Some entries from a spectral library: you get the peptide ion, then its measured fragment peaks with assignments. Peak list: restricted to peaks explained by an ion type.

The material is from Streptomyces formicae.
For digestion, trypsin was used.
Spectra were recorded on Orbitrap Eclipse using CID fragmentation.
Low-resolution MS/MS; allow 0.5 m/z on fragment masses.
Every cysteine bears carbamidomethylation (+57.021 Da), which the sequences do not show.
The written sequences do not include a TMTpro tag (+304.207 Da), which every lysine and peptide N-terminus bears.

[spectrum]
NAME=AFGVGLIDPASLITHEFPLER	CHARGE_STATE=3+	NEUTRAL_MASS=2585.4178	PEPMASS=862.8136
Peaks
- 425.21 : 69 "b6^2"
- 514.35 : 211 "y4"
- 588.07 : 127 "b9^2"
- 661.35 : 269 "y5"
- 671.84 : 71 "y11^2"
- 679.39 : 186 "b4"
- 680.33 : 84 "b4 iso1"
- 736.47 : 286 "b5"
- 737.46 : 144 "b5 iso1"
- 755.87 : 999 "y13^2"
- 771.43 : 91 "b13-18^2 or b13-17^2"
- 790.52 : 194 "y6"
- 812.85 : 117 "y14^2"
- 849.49 : 300 "b6"
- 850.43 : 140 "b6 iso1"
- 927.47 : 277 "y7"
- 928.45 : 192 "y7 iso1"
- 962.59 : 363 "b7"
- 963.96 : 376 "b16^2"
- 1028.46 : 530 "y8"
- 1029.55 : 360 "y8 iso1"
- 1037.52 : 216 "b17^2"
- 1077.62 : 994 "b8"
- 1078.58 : 764 "b8 iso1"
- 1106.49 : 90 "y20^2"
- 1141.64 : 249 "y9"
- 1142.59 : 278 "b19^2"
- 1207.13 : 165 "b20^2"
- 1509.75 : 129 "y13"
ID confidence: 99%

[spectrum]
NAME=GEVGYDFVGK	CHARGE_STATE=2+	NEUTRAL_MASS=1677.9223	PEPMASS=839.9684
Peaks
- 451.32 : 544 "y1"
- 452.31 : 103 "y1 iso1"
- 491.27 : 291 "b2"
- 508.36 : 680 "y2"
- 562.32 : 77 "a3"
- 590.31 : 311 "b3"
- 607.43 : 204 "y3"
- 647.35 : 148 "b4"
- 754.45 : 914 "y4"
- 810.39 : 275 "b5"
- 830.91 : 218 "precursor-18^2"
- 869.46 : 291 "y5"
- 925.42 : 999 "b6"
- 926.37 : 122 "b6 iso1"
- 1032.50 : 109 "y6"
- 1072.51 : 296 "b7"
- 1089.56 : 635 "y7"
- 1090.54 : 96 "y7 iso1"
- 1171.57 : 771 "b8"
- 1172.61 : 107 "b8 iso1"
- 1188.63 : 329 "y8"
- 1228.60 : 216 "b9"
- 1317.67 : 82 "y9"
ID confidence: 99%